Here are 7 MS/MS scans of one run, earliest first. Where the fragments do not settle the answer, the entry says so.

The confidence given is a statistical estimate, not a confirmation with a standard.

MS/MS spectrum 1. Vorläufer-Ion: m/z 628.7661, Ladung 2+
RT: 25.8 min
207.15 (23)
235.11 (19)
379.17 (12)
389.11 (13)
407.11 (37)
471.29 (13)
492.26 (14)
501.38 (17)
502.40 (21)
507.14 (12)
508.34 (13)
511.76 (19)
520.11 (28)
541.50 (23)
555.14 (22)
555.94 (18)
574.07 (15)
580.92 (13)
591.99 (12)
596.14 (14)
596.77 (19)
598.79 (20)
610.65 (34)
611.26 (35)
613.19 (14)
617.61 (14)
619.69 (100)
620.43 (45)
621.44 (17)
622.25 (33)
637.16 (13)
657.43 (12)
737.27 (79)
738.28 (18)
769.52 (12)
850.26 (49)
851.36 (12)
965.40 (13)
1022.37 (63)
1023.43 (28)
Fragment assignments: y(3) +TCR = 379.17, y(4) +Q = 507.14, y(5) +D = 622.25, y(6) +D = 737.27, y(7) +L = 850.26, y(8) +D = 965.40, y(9) +G = 1022.37, y(9)²⁺ = 511.76, y(10)²⁺ +S = 555.14, b(2) +FS = 235.11, b(4) +GD = 407.11, b(5) +L = 520.11, b(4)-H2O = 389.11, a(2) = 207.15, p-H2O²⁺ = 619.69, y(6) 13C = 738.28, y(7) 13C = 851.36, y(9) 13C = 1023.43
Possible peptides:
- FSGDLDDQTCR [90%]

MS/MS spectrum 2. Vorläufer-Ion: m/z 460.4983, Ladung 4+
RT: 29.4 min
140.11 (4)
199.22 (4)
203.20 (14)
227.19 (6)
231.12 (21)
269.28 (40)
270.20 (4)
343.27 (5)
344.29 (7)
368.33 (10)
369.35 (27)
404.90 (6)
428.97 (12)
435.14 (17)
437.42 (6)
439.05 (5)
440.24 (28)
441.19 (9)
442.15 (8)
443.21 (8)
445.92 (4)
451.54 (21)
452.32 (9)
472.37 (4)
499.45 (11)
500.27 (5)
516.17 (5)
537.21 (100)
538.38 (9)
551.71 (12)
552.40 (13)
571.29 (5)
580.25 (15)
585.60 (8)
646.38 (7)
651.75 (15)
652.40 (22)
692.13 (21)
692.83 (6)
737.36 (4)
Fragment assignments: y(3) +APR = 343.27, y(4) +P = 440.24, y(5) +P = 537.21, y(5)²⁺ = 269.28, y(7) +PC = 737.36, y(7)²⁺ = 369.35, y(8)²⁺ +A = 404.90, y(13)²⁺ = 692.13, y(14)³⁺ +L = 499.45, y(16)³⁺ +EL = 580.25, b(2) +TE = 231.12, b(3) +L = 344.29, b(10)²⁺ = 551.71, b(10)³⁺ = 368.33, b(12)²⁺ +PC = 651.75, b(12)³⁺ = 435.14, a(2) = 203.20, y(4) 13C = 441.19, y(5) 13C = 538.38
Possible peptides:
- TELLPSRPHAPCPPAPR [90%]

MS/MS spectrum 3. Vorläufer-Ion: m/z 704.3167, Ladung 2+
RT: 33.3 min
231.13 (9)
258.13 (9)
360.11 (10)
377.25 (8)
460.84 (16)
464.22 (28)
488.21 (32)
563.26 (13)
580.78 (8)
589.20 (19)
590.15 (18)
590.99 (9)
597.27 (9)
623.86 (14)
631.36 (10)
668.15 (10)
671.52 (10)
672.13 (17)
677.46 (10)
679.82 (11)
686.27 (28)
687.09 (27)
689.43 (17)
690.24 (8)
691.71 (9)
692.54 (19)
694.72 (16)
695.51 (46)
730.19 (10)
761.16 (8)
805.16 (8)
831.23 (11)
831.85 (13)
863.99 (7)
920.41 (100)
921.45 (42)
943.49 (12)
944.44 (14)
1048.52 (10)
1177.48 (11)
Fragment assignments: y(3) +VCR = 377.25, y(4) +S = 464.22, y(5) +V = 563.26, y(8) +PME = 920.41, y(8)²⁺ = 460.84, y(9) +Q = 1048.52, y(10) +E = 1177.48, y(10)²⁺ = 589.20, b(2) +TE = 231.13, b(3) +E = 360.11, b(4) +Q = 488.21, b(8) = 944.44, p-H2O²⁺ = 695.51, y(8) 13C = 921.45
Possible peptides:
- TEEQPMEVSVCR [90%]

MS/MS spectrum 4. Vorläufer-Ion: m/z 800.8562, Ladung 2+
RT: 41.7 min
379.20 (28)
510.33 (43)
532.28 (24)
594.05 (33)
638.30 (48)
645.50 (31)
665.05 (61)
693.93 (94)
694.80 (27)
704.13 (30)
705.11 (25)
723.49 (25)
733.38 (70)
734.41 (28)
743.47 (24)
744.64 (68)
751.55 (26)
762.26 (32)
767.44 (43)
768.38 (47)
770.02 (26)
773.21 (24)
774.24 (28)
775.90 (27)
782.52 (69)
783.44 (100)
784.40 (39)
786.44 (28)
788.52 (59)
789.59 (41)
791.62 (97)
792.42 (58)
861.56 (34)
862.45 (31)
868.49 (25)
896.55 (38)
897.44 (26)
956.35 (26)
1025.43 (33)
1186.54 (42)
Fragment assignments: y(3) +FGR = 379.20, y(4) +M = 510.33, y(5) +K = 638.30, y(6) +E = 767.44, y(7) +E = 896.55, y(8) +E = 1025.43, y(11)²⁺ +CEE = 693.93, y(12)²⁺ +T = 744.64, p-H2O²⁺ = 791.62, y(7) 13C = 897.44
Possible peptides:
- LTCEEEEEKMFGR [90%]

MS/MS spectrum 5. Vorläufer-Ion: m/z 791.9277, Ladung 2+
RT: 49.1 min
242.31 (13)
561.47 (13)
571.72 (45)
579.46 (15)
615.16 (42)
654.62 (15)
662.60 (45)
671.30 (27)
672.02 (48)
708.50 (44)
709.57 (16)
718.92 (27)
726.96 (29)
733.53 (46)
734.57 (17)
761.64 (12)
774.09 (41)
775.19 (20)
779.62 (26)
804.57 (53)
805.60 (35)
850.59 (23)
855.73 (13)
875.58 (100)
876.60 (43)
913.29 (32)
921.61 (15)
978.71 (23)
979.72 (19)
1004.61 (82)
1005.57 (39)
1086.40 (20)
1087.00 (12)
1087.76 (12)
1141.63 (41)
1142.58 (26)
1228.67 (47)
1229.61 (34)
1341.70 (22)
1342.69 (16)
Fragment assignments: y(6) = 662.60, y(7) +A = 733.53, y(8) +A = 804.57, y(9) +A = 875.58, y(10) +E = 1004.61, y(11) +H = 1141.63, y(11)²⁺ = 571.72, y(12) +S = 1228.67, y(12)²⁺ = 615.16, y(13) +I = 1341.70, b(2) +LQ = 242.31, b(5) +ISH = 579.46, b(6) +E = 708.50, b(7) +A = 779.62, b(8) +A = 850.59, b(9) +A = 921.61, b(5)-H2O = 561.47, b(7)-H2O = 761.64, b(6) 13C = 709.57, y(7) 13C = 734.57, y(8) 13C = 805.60, y(9) 13C = 876.60, y(10) 13C = 1005.57, y(11) 13C = 1142.58, y(12) 13C = 1229.61, y(13) 13C = 1342.69
Possible peptides:
- LQISHEAAACITGLR [90%]

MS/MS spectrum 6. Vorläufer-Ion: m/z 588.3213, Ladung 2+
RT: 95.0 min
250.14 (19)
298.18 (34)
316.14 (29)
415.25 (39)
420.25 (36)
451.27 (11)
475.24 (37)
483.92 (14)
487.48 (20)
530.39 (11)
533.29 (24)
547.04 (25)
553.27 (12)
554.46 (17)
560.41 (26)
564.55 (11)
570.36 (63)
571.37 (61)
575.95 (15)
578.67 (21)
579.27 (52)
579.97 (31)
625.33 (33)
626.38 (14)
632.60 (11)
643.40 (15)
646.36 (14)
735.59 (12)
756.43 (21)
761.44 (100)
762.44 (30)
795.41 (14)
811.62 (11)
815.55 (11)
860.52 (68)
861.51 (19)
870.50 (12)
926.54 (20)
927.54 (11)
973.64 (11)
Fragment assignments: y(2) +CK = 250.14, y(4) +GI = 420.25, y(5) +I = 533.29, y(6) +I = 646.36, y(7) +D = 761.44, y(8) +V = 860.52, y(9) +L = 973.64, y(9)²⁺ = 487.48, b(3) +DSL = 316.14, b(4) +V = 415.25, b(5) +D = 530.39, b(6) +I = 643.40, b(7) +I = 756.43, b(9) +GI = 926.54, b(3)-H2O = 298.18, b(6)-H2O = 625.33, b(8)-H2O = 795.41, p-H2O²⁺ = 579.27, b(6)-H2O 13C = 626.38, y(7) 13C = 762.44, y(8) 13C = 861.51, b(9) 13C = 927.54
Possible peptides:
- DSLVDIIGICK [90%]

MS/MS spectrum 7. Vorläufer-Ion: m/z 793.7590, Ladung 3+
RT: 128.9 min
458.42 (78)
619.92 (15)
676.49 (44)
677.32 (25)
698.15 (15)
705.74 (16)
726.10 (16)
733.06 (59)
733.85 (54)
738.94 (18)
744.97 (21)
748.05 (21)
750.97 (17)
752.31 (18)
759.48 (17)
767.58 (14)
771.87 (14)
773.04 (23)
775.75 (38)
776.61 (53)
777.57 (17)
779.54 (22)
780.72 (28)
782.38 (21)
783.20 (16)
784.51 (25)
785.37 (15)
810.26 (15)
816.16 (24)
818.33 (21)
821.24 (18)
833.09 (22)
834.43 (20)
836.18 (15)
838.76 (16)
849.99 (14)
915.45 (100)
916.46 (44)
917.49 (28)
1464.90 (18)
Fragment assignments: y(7) = 818.33, y(8) +P = 915.45, y(8)²⁺ = 458.42, b(12)²⁺ = 619.92, b(13)²⁺ +L = 676.49, b(14) +I = 1464.90, b(14)²⁺ = 733.06, b(16)-H2O²⁺ = 821.24, y(8) 13C = 916.46
Possible peptides:
- ADTNLGNILLNVLIPPNMPCTR [60%]

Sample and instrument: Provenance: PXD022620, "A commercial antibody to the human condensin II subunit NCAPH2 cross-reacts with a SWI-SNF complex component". Sample organism: Homo sapiens. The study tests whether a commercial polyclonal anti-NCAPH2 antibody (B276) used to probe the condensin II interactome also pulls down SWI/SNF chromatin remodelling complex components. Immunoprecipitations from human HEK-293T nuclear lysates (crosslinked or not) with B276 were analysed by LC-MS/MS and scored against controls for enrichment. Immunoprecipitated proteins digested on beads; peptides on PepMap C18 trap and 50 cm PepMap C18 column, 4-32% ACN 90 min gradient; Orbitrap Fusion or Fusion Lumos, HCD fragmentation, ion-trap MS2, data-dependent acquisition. Sample details: extract: on-bead tryptic digest of immunoprecipitate; method: Orbitrap Fusion Lumos, 50 cm C18 column. Cleavage enzyme: trypsin. Frag. method: CID. Expect fragment mass errors of up to 0.5 m/z.